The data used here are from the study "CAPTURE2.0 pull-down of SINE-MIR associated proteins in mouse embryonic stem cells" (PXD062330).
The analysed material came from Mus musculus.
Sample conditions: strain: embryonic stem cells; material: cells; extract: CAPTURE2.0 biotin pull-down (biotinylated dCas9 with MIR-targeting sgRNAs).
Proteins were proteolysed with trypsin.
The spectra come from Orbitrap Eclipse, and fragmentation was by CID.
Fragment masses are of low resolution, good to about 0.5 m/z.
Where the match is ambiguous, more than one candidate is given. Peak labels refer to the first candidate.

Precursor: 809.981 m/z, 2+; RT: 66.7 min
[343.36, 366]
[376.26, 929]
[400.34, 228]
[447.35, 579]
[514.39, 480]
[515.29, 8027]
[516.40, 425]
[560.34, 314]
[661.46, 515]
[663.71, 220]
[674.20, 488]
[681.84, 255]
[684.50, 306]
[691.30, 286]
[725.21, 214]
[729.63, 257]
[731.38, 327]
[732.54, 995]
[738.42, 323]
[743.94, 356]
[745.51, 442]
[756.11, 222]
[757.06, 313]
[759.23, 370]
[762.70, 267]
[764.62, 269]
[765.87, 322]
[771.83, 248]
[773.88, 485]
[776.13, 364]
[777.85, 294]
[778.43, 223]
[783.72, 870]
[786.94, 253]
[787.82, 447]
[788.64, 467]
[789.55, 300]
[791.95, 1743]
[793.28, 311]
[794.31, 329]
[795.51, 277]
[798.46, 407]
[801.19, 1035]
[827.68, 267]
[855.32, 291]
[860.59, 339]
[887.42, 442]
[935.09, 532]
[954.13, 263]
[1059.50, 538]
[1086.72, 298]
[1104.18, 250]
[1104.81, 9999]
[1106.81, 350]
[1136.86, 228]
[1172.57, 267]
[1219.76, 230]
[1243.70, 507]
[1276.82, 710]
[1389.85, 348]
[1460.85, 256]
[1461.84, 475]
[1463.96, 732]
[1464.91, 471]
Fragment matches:
376.26,y1
447.35,y2
560.34,y3
661.46,y4
732.54,y5
860.59,y6
1104.81,y8
1219.76,y9
1276.82,y10
343.36,b1
400.34,b2
515.29,b3
887.42,b6
1059.50,b8
1172.57,b9
1243.70,b10
1086.72,y8-H2O
801.19,precursor-H2O^2
516.40,b3 13C
Ranking:
1. [TMT6plex]-LGDPFQATLAK[TMT6plex] [firm]
PTMs: a TMT 6/10/11-plex tag on the N-terminus and a TMT 6/10/11-plex tag on K11
Chemical formula: C69[13C]8H125N15[15N]2O20
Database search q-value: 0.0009
Precursor neutral mass: 1617.947 Da